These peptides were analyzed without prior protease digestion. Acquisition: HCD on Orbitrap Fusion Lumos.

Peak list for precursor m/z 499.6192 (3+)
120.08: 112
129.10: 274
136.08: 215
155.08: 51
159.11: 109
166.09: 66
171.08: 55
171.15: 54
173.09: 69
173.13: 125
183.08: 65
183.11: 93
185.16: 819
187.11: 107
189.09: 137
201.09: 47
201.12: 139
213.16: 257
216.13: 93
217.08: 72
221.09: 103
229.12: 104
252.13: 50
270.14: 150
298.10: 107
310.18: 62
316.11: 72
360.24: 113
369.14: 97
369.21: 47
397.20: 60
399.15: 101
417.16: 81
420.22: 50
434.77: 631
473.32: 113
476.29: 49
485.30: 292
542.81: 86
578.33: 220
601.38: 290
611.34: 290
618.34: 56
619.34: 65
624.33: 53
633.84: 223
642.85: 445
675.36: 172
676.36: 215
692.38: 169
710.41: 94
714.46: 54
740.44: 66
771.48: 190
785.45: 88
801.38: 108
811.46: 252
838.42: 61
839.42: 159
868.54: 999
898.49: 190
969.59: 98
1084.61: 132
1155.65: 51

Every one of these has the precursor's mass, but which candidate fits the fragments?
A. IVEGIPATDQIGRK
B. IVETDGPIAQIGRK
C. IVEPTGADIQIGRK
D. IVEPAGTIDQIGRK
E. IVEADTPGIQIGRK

Candidate E: IVEADTPGIQIGRK. Matched fragment ions of the b and y series: 8 for A, 8 for B, 9 for C, 8 for D and 16 for E.

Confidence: secure, 99%
Fragment matches: 360.24 -> y3 | 473.32 -> y4 | 601.38 -> y5 | 714.46 -> y6 | 771.48 -> y7 | 868.54 -> y8 | 434.77 -> y8++ | 969.59 -> y9 | 485.30 -> y9++ | 1084.61 -> y10 | 542.81 -> y10++ | 1155.65 -> y11 | 578.33 -> y11++ | 642.85 -> y12++ | 692.38 -> y13++ | 213.16 -> b2 | 129.10 -> y1-H2O | 476.29 -> y9-H2O++ | 633.84 -> y12-H2O++ | 185.16 -> a2 | 155.08 -> PG internal | 173.09 -> EA-CO internal | 183.08 -> EA-H2O internal | 189.09 -> DT-CO internal | 201.09 -> EA internal | 201.12 -> VE-CO internal | 217.08 -> DT internal | 229.12 -> VE internal | 298.10 -> EAD-H2O internal | 316.11 -> EAD internal | 369.21 -> TPGI internal | 417.16 -> EADT internal